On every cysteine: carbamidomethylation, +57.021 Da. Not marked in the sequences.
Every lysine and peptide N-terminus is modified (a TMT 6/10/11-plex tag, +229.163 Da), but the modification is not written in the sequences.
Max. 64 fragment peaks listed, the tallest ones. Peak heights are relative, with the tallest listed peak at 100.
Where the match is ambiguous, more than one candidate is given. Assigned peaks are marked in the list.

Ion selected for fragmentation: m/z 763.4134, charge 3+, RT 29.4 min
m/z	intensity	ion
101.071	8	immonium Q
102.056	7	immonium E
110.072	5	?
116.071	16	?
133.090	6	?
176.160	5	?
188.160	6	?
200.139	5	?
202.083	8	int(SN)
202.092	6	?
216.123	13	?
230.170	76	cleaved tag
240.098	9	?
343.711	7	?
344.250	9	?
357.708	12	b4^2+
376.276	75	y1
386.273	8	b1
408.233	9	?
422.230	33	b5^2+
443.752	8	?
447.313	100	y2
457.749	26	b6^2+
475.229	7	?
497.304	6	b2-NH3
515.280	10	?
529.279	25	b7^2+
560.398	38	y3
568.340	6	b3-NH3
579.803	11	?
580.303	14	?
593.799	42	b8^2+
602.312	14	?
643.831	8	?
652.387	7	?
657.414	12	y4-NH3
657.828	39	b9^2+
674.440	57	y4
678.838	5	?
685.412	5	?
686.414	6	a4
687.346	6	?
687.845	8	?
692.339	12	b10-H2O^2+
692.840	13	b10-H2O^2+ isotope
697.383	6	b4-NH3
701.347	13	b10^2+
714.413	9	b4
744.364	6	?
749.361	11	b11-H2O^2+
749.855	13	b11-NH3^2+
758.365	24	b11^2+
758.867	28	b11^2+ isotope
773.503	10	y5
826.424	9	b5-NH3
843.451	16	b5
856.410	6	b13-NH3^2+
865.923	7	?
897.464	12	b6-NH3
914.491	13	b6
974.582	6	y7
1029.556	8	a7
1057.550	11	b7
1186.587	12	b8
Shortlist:
- RQAEEAE[Methyl]EQSNVNLAK [0.90]
PTMs: methylation on E7 | Theoretical neutral mass: 2287.2174 Da | Backbone bonds with an ion: 13 of 15 | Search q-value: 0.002 | Measured neutral mass: 2287.218 Da | Order taken from the database: Q2-E4

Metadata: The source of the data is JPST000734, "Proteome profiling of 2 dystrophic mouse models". The sample under study is from Mus musculus. Recorded for this sample: strain: C57BL/6 background; material: tibialis anterior muscle; health: mixed: healthy and Duchenne muscular dystrophy models; time: 80 weeks of age; multiplexed genotypes: wild type, mdx, mdx52 (3 mice each); fraction: IEF fraction 70. The proteins underwent trypsin digestion. Spectra were acquired by HCD fragmentation; the instrument was Q Exactive.